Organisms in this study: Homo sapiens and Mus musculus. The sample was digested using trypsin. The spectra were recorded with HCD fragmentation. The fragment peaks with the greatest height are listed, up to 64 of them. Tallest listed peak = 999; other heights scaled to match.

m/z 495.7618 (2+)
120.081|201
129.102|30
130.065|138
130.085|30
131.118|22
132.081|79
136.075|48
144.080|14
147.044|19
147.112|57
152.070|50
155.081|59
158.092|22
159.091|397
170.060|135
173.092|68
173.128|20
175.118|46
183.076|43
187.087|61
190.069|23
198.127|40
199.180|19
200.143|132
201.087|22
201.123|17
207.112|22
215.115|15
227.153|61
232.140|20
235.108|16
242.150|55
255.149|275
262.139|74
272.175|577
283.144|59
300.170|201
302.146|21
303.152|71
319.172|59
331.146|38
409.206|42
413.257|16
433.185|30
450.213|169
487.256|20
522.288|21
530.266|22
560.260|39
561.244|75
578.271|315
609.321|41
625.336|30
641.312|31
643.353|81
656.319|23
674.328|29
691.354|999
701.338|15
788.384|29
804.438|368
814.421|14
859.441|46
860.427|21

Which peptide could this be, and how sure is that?
WLLQMSGR
P(correct): 99%
Other possibilities: none close

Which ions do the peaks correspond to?
175.118 is y1, 232.140 is y2, 319.172 is y3, 450.213 is y4, 578.271 is y5, 691.354 is y6, 804.438 is y7, 300.170 is b2, 413.257 is b3, 158.092 is y1-NH3, 215.115 is y2-NH3, 302.146 is y3-NH3, 433.185 is y4-NH3, 560.260 is y5-H2O, 561.244 is y5-NH3, 674.328 is y6-NH3, 272.175 is a2, 242.150 is int. LQ, 159.091 is immonium W